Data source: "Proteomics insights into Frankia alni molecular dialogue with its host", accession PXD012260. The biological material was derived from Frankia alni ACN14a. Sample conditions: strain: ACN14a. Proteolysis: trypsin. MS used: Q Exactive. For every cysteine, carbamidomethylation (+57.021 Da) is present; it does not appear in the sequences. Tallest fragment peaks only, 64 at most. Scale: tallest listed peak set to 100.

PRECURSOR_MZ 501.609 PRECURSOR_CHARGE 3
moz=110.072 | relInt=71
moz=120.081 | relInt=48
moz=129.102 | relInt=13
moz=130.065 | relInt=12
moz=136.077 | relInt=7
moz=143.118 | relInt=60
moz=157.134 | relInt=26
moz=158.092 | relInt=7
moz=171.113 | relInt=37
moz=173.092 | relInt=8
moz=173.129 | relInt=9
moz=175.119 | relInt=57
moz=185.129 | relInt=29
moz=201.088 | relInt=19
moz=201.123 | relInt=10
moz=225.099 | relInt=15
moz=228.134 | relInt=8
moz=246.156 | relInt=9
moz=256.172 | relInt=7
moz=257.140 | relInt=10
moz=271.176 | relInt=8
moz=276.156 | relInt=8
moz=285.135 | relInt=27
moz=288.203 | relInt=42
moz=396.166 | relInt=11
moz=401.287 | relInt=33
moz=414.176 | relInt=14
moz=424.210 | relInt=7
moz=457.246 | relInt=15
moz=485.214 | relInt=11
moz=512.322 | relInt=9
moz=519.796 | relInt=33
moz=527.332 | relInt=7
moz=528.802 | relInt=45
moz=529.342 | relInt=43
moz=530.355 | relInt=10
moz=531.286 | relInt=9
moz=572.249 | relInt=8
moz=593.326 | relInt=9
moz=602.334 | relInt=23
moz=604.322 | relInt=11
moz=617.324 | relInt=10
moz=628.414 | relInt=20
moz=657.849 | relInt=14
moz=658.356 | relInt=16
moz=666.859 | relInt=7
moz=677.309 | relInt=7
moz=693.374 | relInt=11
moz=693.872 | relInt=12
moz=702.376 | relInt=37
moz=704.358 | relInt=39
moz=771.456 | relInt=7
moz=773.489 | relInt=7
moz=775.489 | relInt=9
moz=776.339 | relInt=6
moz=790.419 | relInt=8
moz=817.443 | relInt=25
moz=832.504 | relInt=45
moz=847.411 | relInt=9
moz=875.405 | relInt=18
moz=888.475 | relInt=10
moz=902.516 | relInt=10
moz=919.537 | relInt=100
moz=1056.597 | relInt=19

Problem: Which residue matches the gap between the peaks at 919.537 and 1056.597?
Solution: Here the gap is 137.060, a match for histidine (H) with its residue mass of 137.059.

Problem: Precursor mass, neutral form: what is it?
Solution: Taking the proton mass 1.00728 off the m/z and then multiplying by 3 gives 1501.805 Da.

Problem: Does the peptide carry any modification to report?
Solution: The answer is no.

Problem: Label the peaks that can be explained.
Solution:
y1	175.119
y2	288.203
y3	401.287
y4	529.342
y5	628.414
y6	775.489
y7	832.504
y8	919.537
y9	1056.597
y9++	528.802
y10++	602.334
y11++	666.859
y12++	702.376
b2	171.113
b8	875.405
y1-NH3	158.092
y2-NH3	271.176
y4-NH3	512.322
y8-NH3	902.516
y9-H2O++	519.796
y10-H2O++	593.326
y11-H2O++	657.849
y12-H2O++	693.374
a2	143.118
a8	847.411
AE-CO internal	173.092
AE internal	201.088
HS internal	225.099
VQ internal	228.134
FH-CO internal	257.140
FH internal	285.135
EFH-H2O internal	396.166
EFH internal	414.176
AEFH internal	485.214
H immonium	110.072
F immonium	120.081
y11-H2O++ isotope	658.356
y12-H2O++ isotope	693.872

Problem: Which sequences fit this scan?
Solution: VAEFHSGFVQLIR [99%]
Probable second peptide in the scan: LAISVDDLR [z=2] - b2 185.129, y5 617.324, y6 704.358, y7 817.443, y8 888.475